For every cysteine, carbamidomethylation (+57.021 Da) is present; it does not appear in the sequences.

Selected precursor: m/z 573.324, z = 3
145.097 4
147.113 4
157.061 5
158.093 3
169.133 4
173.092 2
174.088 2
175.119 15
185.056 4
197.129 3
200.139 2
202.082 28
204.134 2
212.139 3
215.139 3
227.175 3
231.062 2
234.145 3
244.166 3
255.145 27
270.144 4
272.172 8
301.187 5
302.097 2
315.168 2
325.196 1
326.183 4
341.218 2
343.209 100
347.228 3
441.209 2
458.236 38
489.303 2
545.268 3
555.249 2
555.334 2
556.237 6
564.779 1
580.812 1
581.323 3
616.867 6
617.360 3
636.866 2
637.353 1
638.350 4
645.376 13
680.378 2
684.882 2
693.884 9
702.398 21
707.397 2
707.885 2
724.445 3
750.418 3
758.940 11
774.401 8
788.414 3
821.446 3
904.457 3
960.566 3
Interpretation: SNINGPGTPRPLNRPK
Conf.: 99%
Other possibilities: none in contention
PTMs: none; Elemental formula: C73H124N26O22; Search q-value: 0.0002; Taxon: Homo sapiens; Residues the ladder does not order: S1-N2, P6-T8, P9-R10, P11-R14
Annotated peaks:
145.097 4 none
147.113 4 y1
157.061 5 none
158.093 3 none
169.133 4 none
173.092 2 none
174.088 2 a2
175.119 15 none
185.056 4 b2-NH3
197.129 3 none
200.139 2 none
202.082 28 b2
204.134 2 none
212.139 3 none
215.139 3 none
227.175 3 none
231.062 2 none
234.145 3 none
244.166 3 y2
255.145 27 none
270.144 4 none
272.172 8 none
301.187 5 none
302.097 2 none
315.168 2 b3
325.196 1 none
326.183 4 none
341.218 2 none
343.209 100 none
347.228 3 none
441.209 2 none
458.236 38 none
489.303 2 y8^2+
545.268 3 none
555.249 2 none
555.334 2 none
556.237 6 none
564.779 1 none
580.812 1 none
581.323 3 none
616.867 6 y11^2+
617.360 3 none
636.866 2 y12-NH3^2+
637.353 1 none
638.350 4 none
645.376 13 y12^2+
680.378 2 none
684.882 2 none
693.884 9 y13-NH3^2+
702.398 21 y13^2+
707.397 2 none
707.885 2 none
724.445 3 y6
750.418 3 none
758.940 11 y14^2+
774.401 8 none
788.414 3 none
821.446 3 none
904.457 3 none
960.566 3 y8-NH3

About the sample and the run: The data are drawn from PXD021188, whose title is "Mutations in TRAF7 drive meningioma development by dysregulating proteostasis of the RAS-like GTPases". Taxonomy: Homo sapiens. Conditions of this sample: material: primary meningeal cells; extract: tryptic digest, total proteome. The proteins were cleaved with trypsin. These spectra were measured on Q Exactive HF.